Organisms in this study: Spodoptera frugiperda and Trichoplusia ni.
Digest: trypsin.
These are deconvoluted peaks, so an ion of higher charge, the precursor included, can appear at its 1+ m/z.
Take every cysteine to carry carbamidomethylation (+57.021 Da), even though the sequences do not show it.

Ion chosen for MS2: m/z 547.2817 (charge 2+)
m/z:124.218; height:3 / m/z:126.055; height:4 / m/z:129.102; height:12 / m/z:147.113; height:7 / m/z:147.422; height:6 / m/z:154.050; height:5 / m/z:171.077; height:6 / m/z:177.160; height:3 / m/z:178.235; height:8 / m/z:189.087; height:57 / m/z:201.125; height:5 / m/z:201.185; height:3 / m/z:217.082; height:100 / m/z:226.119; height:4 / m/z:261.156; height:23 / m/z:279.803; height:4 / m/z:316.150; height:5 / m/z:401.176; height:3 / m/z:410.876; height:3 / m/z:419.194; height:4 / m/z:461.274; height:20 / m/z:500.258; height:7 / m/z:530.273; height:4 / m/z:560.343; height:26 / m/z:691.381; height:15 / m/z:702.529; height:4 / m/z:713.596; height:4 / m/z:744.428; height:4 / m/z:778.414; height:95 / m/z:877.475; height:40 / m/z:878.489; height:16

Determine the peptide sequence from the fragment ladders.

The precursor, m/z 547.2817 with charge state 2+, has neutral mass 1092.549 Da.

Start at 19.018 (water plus a proton) and follow the y series from the C-terminus:
y1 147.113: +128.095 = K
y2 261.156: +114.043 = N
y4 461.274: +200.118 = a gap consistent with L/I + S, or T + V
y5 560.343: +99.069 = V
y6 691.381: +131.038 = M
y7 778.414: +87.033 = S
y8 877.475: +99.061 = V
Step from the last y ion to MH+: 216.08 = a gap consistent with D + T, or E + S

Starting from a proton (1.007), the b series reads from the N-terminus:
b2 217.082: +216.075 = a gap consistent with D + T, or E + S
b3 316.150: +99.068 = V

Sequence with mass gaps: <216.075>VSMV<200.118>NK.

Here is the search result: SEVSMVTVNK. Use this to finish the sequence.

Gap 216.075 -> SE (216.075)
Gap 200.118 -> TV (200.116)
Its calculated mass is 1092.549 Da, and the precursor gives 1092.549.

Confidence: secure, 99%
Explained peaks: 147.113 y1+; 261.156 y2+; 461.274 y4+; 560.343 y5+; 691.381 y6+; 778.414 y7+; 877.475 y8+; 217.082 b2+; 316.150 b3+; 129.102 y1-H2O+; 189.087 a2+; 201.125 int. VT; 419.194 int. SMVT